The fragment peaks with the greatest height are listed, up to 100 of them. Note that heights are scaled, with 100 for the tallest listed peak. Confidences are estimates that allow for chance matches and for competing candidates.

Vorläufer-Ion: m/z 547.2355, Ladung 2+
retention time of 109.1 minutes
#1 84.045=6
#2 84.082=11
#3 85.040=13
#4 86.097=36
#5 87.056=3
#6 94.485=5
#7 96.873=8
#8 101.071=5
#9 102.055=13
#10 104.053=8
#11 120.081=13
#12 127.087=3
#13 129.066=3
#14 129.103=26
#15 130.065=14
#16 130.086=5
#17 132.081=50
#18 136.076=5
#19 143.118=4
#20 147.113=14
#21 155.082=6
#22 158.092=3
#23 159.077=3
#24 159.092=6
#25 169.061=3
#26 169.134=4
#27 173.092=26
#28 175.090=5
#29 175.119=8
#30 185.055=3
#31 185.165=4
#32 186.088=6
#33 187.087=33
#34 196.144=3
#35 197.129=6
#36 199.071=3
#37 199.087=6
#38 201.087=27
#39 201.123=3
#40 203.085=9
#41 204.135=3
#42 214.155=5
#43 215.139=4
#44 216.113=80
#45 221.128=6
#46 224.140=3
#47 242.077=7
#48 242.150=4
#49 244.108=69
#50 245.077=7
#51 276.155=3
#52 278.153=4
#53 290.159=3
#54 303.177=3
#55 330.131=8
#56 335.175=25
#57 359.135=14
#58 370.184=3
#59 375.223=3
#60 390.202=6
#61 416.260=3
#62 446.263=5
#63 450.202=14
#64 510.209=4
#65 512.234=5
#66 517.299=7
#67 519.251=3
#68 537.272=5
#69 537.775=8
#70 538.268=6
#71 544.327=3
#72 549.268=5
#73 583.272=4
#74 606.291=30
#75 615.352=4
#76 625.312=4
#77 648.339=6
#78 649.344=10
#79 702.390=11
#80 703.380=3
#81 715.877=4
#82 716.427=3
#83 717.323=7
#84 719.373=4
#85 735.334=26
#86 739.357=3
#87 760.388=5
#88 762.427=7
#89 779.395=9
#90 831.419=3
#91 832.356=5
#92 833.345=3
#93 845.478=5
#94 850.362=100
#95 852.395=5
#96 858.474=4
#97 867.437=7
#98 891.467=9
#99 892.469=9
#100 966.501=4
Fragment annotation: y1+ +K = 147.11, y2+ +M = 278.15, y3+ +G = 335.18, y4+ +D = 450.20, y5+ +V = 549.27, y6+ +G = 606.29, y7+ +E = 735.33, y8+ +D = 850.36, b2+ +GW = 244.11, b3+ +D = 359.14, y1-H2O+ = 129.10, y1-NH3+ = 130.09, y7-H2O+ = 717.32, y8-H2O+ = 832.36, y9-NH3++ = 510.21, a2+ = 216.11, int. DE = 245.08, Imm-E-H2O = 84.05, Imm-K-NH3 = 84.08, Imm-E = 102.06, Imm-M = 104.05, Imm-W = 159.09
Interpretation: GWDEGVDGMK 99%
Modifications: none
Molecular formula: C46H68N12O17S
Calculated monoisotopic mass: 1092.4546 Da
Precursor error: +1.7 ppm
Explained intensity: 46%
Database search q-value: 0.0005
Likely co-fragmented peptide: AEELMAAVEK [z=2] - b2+ = 201.09, y2+ = 276.16, b3+ = 330.13, y3+ = 375.22, y4+ = 446.26, y5+ = 517.30, y6+ = 648.34

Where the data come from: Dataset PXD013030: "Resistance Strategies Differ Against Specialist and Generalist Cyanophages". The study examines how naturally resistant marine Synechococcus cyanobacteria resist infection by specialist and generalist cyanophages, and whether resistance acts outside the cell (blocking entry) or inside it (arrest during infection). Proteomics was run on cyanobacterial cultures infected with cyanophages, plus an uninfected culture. The sample: organism: Synechococcus; treatment: cyanophage infection. Peptides were generated by digestion with trypsin. Instrument: Q Exactive (fragmentation by HCD).